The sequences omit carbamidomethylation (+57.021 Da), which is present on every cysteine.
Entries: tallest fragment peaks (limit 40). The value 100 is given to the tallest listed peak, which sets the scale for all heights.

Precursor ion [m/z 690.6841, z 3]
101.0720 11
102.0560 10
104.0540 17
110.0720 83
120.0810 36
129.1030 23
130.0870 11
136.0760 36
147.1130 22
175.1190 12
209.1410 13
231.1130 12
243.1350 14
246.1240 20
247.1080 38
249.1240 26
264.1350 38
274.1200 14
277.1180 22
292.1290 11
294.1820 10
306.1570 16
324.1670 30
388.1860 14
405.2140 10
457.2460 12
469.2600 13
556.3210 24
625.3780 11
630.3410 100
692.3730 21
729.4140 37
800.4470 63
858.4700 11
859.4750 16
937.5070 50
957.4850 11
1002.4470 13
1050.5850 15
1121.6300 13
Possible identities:
1. QYLESGAAEALHAVPVMAGR | fairly high, 90%
Chemical formula: C90H144N26O28S | Theoretical neutral mass: 2069.0364 Da | Intensity explained: 60% | Backbone bonds with an ion: 9 of 19 | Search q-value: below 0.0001 | Measured neutral mass: 2069.030 Da | Order not fixed by the main ion series: Q1-Y2, E4-E9, P15-G19
Annotated peaks:
101.0720 11 a1
102.0560 10 imm E
104.0540 17 imm M
110.0720 83 imm H
120.0810 36 n/a
129.1030 23 n/a
130.0870 11 n/a
136.0760 36 imm Y
147.1130 22 n/a
175.1190 12 y1
209.1410 13 n/a
231.1130 12 n/a
243.1350 14 int. LE
246.1240 20 n/a
247.1080 38 n/a
249.1240 26 n/a
264.1350 38 a2
274.1200 14 b2-H2O
277.1180 22 n/a
292.1290 11 b2
294.1820 10 n/a
306.1570 16 n/a
324.1670 30 n/a
388.1860 14 b3-NH3
405.2140 10 b3
457.2460 12 n/a
469.2600 13 y9^2
556.3210 24 n/a
625.3780 11 n/a
630.3410 100 y6
692.3730 21 n/a
729.4140 37 y7
800.4470 63 y8
858.4700 11 n/a
859.4750 16 n/a
937.5070 50 y9
957.4850 11 n/a
1002.4470 13 b10-H2O
1050.5850 15 y10
1121.6300 13 y11

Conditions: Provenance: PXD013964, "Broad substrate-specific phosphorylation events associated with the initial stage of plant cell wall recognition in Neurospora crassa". In terms of species, the sample is from Neurospora crassa. Sample details: strain: FGSC 2489; genotype: wild type; medium: Vogel's salts, pre-grown on 2% sucrose; treatment: D-xylose; dose: 2 mM; time: 2 minute. The protease used was trypsin. Instrument of acquisition: Q Exactive.